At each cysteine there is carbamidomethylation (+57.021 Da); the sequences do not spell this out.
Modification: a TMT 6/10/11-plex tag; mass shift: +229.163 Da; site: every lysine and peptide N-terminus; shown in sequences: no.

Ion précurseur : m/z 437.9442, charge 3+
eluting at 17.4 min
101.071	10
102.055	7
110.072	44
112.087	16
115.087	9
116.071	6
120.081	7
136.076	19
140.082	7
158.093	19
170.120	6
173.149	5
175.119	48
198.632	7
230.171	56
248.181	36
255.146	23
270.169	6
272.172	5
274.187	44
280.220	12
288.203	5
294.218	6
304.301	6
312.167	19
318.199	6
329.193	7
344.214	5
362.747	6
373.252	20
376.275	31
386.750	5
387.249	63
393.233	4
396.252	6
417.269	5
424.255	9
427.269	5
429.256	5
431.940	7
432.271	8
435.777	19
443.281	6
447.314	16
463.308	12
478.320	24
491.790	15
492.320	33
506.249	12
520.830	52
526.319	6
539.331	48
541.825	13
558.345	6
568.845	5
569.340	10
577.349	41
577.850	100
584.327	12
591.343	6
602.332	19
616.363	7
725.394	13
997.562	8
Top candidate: KGEPLGPR, probability 0.99
Modified residues: only the fixed ones
Monoisotopic mass: 1310.8076 Da
Precursor error: +2.4 ppm
Intensity explained: 41%
Cleavages seen: 6 of 7
Observed mass: 1310.811 Da
Ions assigned:
imm. E: 102.06
imm. R-NH3: 112.09
y1-NH3: 158.09
y1: 175.12
intact tag: 230.17
y2-NH3: 255.15
y5(2+): 270.17
y2: 272.17
b1(2+): 294.22
y3-NH3: 312.17
y3: 329.19
b3(2+): 387.25
precursor-H2O(3+): 431.94
precursor-NH3(3+): 432.27
b4(2+): 435.78
b5(2+): 492.32
b6(2+): 520.83
y5: 539.33
y7: 725.39

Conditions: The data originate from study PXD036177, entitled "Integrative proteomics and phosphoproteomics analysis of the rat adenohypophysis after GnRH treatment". Sample origin: Rattus norvegicus. Sample conditions: material: adenohypophysis; multiplexed conditions: negative control and GnRH (gonadorelin) treated. Protein digestion was performed with trypsin. Instrument and fragmentation method: Q Exactive HF, HCD.